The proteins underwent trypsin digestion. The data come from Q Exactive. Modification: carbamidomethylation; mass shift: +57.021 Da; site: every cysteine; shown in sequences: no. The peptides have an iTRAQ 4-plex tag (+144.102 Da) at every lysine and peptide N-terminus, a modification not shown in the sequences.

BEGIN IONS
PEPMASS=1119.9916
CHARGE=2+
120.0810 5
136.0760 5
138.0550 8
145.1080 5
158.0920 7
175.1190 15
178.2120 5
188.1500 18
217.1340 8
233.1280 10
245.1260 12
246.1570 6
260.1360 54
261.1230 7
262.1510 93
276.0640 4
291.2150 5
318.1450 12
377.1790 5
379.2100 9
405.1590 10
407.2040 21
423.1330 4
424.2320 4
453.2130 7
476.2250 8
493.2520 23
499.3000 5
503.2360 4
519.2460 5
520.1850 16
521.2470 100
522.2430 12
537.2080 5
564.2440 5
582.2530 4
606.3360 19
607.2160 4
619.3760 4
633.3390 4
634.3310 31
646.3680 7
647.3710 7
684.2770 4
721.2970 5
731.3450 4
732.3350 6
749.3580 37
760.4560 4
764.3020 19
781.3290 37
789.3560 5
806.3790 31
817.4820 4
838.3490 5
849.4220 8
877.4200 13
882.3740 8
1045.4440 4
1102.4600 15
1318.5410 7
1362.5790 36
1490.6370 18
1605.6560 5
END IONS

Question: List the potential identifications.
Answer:
#1 DFNLDGAPYGYTPFCDSR (prob. 99%)

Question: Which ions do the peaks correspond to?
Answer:
| m/z | ion |
|---|---|
| 120.08 | imm. F |
| 136.08 | imm. Y |
| 145.11 | cleaved tag |
| 158.09 | y1-NH3 |
| 175.12 | y1 |
| 233.13 | int. PY-CO |
| 245.13 | y2-NH3 |
| 260.14 | b1 |
| 261.12 | int. PY |
| 262.15 | y2 |
| 276.06 | int. CD |
| 318.15 | int. PYG |
| 377.18 | y3 |
| 379.21 | a2 |
| 405.16 | int. PFC |
| 407.20 | b2 |
| 423.13 | int. FCD |
| 493.25 | a3 |
| 503.24 | b3-H2O |
| 520.19 | y4-NH3 |
| 521.25 | b3 |
| 537.21 | y4 |
| 582.25 | int. PYGYT |
| 606.34 | a4 |
| 607.22 | int. PFCDS |
| 634.33 | b4 |
| 684.28 | y5 |
| 731.35 | b5-H2O |
| 732.34 | b5-NH3 |
| 749.36 | b5 |
| 764.30 | y6-NH3 |
| 781.33 | y6 |
| 789.36 | b6-NH3 |
| 806.38 | b6 |
| 849.42 | a7 |
| 877.42 | b7 |
| 882.37 | y7 |
| 1045.44 | y8 |
| 1102.46 | y9 |
| 1362.58 | y11 |
| 1490.64 | y13 |
| 1605.66 | y14 |

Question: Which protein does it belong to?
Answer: UDP-glucose:glycoprotein glucosyltransferase 1 (Uggt1, Q6P5E4), residues 1372 to 1389.

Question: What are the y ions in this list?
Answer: y1, y2, y3, y4, y5, y6, y7, y8, y9, y11, y13 and y14.